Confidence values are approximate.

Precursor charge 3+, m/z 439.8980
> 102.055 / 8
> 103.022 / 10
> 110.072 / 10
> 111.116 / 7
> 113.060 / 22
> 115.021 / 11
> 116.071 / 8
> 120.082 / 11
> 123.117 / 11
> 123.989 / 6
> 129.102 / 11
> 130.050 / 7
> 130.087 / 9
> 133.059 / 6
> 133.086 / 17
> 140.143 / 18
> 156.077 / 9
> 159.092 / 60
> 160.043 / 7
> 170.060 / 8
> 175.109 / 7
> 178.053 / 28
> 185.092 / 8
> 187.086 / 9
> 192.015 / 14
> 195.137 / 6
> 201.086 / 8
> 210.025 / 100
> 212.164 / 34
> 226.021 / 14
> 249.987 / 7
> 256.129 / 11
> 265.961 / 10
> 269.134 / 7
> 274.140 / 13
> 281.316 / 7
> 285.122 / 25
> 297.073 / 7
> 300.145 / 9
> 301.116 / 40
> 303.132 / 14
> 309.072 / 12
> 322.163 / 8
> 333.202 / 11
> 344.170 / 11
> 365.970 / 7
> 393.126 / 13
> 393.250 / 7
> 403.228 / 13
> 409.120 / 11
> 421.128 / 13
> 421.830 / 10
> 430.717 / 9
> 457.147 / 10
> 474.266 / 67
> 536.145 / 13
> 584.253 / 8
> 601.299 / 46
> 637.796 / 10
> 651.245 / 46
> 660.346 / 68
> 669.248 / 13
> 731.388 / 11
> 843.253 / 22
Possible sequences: {"TTAIAEAWARLD": 0.99}
Precursor error: -0.2 ppm | Explained intensity: 26% | Bonds covered: 6 of 11 | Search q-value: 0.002 | Order not shown by the fragments: T1-A3, I4-A5, R10-D12
Peaks accounted for:
  102.055 Imm-E
  159.092 Imm-W
  175.109 a2
  185.092 b2-18
  256.129 b3-18
  274.140 b3
  322.163 y5-17^2+
  403.228 y3
  430.717 y7^2+
  474.266 y4
  660.346 y5
  731.388 y6

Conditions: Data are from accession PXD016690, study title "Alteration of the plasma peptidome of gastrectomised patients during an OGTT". The sample comes from Homo sapiens. No digest: the peptides were measured without adding a protease. The data come from Q Exactive.